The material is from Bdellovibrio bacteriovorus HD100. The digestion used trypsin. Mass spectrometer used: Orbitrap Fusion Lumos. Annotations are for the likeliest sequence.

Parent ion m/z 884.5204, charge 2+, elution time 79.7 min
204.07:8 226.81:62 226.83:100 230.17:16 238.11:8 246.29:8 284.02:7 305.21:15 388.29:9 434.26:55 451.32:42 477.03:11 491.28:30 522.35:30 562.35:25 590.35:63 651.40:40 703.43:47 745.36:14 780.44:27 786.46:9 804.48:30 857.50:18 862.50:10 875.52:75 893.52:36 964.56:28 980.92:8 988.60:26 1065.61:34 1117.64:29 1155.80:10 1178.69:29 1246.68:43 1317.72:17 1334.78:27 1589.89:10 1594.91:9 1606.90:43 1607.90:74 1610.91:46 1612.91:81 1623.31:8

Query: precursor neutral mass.
With 1.00728 as the proton mass, (m/z − 1.00728) × 2 = 1767.026 Da.

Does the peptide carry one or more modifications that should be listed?
Yes. Mods: a TMTpro tag on the N-terminus and a TMTpro tag on K11.

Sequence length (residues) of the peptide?
11 amino acid residues.

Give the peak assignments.
875.52 = b6, 590.35 = b3, 434.26 = b1, 703.43 = b4, 1246.68 = b9, 451.32 = y1, 651.40 = y3, 893.52 = y5, 1065.61 = y7, 491.28 = b2, 804.48 = b5, 522.35 = y2, 1178.69 = y8, 1117.64 = b8, 964.56 = y6, 1334.78 = y10, 780.44 = y4, 988.60 = b7, 562.35 = a3, 857.50 = b6-H2O, 1317.72 = b10, 305.21 = whole tag, 786.46 = b5-H2O

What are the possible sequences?
[TMTpro]-EGVITALEEAK[TMTpro]
Assignment confidence: 0.99
Close rivals: n/a

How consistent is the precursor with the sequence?
From the calculated m/z, 884.5210, an error of -0.7 ppm follows.

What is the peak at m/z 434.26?
The ion b1 gives the peak at m/z 434.26; it corresponds to the first residue (E), charge 1+.

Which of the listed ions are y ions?
y1, y2, y3, y4, y5, y6, y7, y8 and y10.

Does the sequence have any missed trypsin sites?
None were missed.